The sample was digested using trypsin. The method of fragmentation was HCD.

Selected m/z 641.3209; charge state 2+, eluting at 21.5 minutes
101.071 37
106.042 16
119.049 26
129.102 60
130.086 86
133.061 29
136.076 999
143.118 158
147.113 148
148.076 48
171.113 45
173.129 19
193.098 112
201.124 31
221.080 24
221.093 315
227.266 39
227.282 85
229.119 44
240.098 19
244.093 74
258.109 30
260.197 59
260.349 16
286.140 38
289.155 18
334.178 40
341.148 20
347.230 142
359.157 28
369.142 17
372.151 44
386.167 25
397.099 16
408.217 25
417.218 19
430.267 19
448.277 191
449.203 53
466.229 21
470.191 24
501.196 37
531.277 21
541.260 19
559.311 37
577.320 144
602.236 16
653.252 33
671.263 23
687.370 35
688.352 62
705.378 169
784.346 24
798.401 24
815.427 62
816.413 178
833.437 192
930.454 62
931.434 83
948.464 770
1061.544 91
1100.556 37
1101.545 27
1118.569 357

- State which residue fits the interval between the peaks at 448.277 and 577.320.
  The separation is 129.043, consistent with glutamate (E) at residue mass 129.043.

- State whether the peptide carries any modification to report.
  No, none.

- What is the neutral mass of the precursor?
  (m/z − 1.00728) × 2 = 1280.627 Da.

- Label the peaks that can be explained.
  * 136.076 = imm Y
* 948.464 = y8
* 1118.569 = y10
* 221.093 = b2
* 833.437 = y7
* 448.277 = y4
* 816.413 = y7-NH3
* 705.378 = y6
* 143.118 = GI-CO internal
* 147.113 = y1
* 577.320 = y5
* 347.230 = y3
* 193.098 = a2
* 1061.544 = y9
* 130.086 = y1-NH3
* 931.434 = y8-NH3
* 244.093 = DQ internal
* 688.352 = y6-NH3
* 815.427 = y7-H2O
* 930.454 = y8-H2O
* 129.102 = y1-H2O
* 260.197 = y2
* 449.203 = b4
* 171.113 = GI internal
* 229.119 = ID internal
* 372.151 = DQQ internal
* 334.178 = b3
* 286.140 = GID internal
* 559.311 = y5-H2O
* 1100.556 = y10-H2O
* 501.196 = DQQE internal
* 101.071 = imm Q
* 687.370 = y6-H2O
* 201.124 = SL internal
* 258.109 = QE internal
* 359.157 = QET internal
* 1101.545 = y10-NH3
* 408.217 = y7-H2O^2
* 386.167 = QQE internal
* 531.277 = y9^2
* 341.148 = QET-H2O internal
* 240.098 = QE-H2O internal
* 430.267 = y4-H2O
* 173.129 = SL-CO internal
* 417.218 = y7^2

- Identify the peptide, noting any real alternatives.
  YGIDQQETSLK (0.99)

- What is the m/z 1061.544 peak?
  m/z 1061.544 is assigned as y9, that is, the last 9 residues (IDQQETSLK), charge 1+.

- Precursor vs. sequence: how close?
  The deviation from the calculated m/z of 641.3197 is +1.9 ppm.